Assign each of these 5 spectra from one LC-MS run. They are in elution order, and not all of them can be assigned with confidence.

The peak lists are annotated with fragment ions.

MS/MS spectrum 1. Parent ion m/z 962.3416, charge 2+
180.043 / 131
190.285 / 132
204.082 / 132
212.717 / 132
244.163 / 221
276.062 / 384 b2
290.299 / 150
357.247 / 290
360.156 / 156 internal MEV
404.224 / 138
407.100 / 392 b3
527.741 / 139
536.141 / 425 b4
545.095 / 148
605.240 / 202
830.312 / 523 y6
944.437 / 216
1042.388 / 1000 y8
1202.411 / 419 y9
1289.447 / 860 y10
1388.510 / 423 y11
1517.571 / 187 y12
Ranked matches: {"C(cam)DMEVSC(cam)PDGYTC(cam)C(cam)R(me)": "35%", "other": "65%"}

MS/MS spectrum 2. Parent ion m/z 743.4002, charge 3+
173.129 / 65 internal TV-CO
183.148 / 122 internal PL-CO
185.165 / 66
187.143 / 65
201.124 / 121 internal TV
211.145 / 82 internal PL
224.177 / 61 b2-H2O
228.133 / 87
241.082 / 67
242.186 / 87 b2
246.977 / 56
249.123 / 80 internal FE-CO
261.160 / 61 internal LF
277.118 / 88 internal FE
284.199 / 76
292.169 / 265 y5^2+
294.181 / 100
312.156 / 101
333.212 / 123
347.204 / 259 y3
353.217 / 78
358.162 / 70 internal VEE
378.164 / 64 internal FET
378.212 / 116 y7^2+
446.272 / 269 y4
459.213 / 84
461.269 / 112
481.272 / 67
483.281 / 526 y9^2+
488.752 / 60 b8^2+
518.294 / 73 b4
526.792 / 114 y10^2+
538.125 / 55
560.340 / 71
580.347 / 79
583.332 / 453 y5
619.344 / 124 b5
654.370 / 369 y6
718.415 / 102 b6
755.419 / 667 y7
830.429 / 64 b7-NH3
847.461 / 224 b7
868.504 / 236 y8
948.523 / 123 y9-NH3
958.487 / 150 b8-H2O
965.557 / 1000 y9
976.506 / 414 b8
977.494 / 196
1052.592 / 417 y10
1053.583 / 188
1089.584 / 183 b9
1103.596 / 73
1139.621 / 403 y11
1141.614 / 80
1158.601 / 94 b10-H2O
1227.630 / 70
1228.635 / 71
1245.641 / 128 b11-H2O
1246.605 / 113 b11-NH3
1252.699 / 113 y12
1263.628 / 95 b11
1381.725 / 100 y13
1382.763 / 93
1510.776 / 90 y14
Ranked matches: {"KLFETVEELSSPLTAHVTGR(me)": "85%", "other": "15%"}

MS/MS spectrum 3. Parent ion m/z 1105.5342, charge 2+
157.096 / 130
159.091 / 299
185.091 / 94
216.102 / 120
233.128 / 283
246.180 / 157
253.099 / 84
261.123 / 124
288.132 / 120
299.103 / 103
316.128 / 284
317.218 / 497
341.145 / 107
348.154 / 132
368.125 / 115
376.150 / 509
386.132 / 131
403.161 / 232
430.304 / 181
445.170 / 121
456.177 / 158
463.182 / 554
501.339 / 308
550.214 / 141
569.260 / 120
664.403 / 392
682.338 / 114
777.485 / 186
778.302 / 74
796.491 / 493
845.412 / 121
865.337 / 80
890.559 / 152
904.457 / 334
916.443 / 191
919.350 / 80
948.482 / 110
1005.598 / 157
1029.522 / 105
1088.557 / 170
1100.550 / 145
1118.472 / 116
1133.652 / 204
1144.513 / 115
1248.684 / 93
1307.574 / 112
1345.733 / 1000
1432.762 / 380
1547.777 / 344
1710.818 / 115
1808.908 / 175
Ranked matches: unidentified

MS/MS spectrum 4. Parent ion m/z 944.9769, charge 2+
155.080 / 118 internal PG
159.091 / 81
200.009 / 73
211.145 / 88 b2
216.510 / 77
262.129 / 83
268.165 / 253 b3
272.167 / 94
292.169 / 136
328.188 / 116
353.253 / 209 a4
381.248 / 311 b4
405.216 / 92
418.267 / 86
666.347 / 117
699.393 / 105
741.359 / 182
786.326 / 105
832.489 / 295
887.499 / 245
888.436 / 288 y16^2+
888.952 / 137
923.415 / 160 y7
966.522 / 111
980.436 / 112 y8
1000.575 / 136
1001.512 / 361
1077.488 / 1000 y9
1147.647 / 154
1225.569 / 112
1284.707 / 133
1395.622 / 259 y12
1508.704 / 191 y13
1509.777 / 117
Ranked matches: {"LPGLLGNFPGPFEEE(me)MK": "25%", "LPGLLGNFPGPFEE(me)EMK": "25%", "LPGLLGNFPGPFE(me)EEMK": "25%", "LPGLLGNFPGPFEEEMK(me)": "5%", "other": "20%"}
These differ only in where the modification sits.

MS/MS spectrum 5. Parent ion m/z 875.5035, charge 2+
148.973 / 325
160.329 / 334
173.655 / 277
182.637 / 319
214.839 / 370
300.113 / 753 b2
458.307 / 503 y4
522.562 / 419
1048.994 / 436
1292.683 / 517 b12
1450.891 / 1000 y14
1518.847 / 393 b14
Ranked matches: {"C(pyrocam)RPAVLLLTAVDLLGR": "40%", "other": "60%"}

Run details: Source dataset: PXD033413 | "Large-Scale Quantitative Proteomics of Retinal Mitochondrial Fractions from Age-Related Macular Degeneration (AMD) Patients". The sample was taken from Homo sapiens. The sample: material: retinal pigment epithelium, organelle-enriched fraction; clinical group: no AMD (Minnesota Grading System stage 1). Cleaved with trypsin. The instrument used was Orbitrap Fusion Lumos.